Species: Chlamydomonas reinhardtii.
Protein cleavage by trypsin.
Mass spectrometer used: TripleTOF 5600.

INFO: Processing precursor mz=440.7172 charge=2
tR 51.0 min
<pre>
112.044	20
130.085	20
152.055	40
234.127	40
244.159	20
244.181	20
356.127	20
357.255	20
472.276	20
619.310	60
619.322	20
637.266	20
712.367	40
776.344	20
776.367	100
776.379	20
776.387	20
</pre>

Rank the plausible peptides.
  NFM[+15.9949]DLPK (99%)

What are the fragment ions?
y(1)-NH3	130.085
a(2)	234.127
y(3)	357.255
y(4)	472.276
y(5)	619.310
b(5)	637.266

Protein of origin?
Ribulose bisphosphate carboxylase/oxygenase activase, chloroplastic (P23489), residues 121 to 127; number of other genes with the same peptide: 1.